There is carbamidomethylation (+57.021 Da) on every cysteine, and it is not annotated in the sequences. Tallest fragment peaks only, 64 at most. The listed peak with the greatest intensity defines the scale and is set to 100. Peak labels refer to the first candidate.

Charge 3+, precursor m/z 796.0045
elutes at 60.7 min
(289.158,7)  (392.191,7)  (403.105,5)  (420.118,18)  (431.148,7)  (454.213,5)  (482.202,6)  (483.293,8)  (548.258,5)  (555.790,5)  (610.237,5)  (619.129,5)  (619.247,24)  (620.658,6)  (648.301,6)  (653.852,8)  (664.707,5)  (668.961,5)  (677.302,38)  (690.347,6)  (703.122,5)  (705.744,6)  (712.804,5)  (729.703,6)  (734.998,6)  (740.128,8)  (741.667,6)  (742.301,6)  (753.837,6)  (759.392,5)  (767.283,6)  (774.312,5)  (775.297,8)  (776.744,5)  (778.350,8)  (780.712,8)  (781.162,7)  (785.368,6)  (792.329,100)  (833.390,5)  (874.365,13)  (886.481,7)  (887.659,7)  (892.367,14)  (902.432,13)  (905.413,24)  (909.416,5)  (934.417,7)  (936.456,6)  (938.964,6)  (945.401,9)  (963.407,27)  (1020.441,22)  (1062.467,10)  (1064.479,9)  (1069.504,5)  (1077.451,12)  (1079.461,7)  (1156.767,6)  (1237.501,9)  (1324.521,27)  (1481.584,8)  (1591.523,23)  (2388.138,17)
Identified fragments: 289.158 y3 | 548.258 y5 | 677.302 y6 | 792.329 y7 | 905.413 y8 | 1020.441 y9 | 1077.451 y10 | 1237.501 y11 | 619.247 y11++ | 1324.521 y12 | 648.301 b6 | 892.367 b8 | 963.407 b9 | 1062.467 b10 | 1481.584 b14 | 774.312 y7-H2O | 775.297 y7-NH3 | 610.237 y11-H2O++ | 874.365 b8-H2O | 945.401 b9-H2O | 420.118 internal SCGD
Ranked matches:
1) AGYQLDEDAVSCGDIDECVGGR [very strong]
Modified residues: only the fixed ones | Chemical formula: C95H148N28O40S2 | Theoretical neutral mass: 2384.9849 Da | Error: +2.8 ppm | Bond coverage: 12 of 21 | Neutral mass: 2384.992 Da | Order not fixed by the main ion series: A1-D6, E7-D8, C18-V19, G20-R22

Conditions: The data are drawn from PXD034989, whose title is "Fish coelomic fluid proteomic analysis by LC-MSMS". Proteins were cut into peptides with trypsin. These spectra were measured on timsTOF Pro.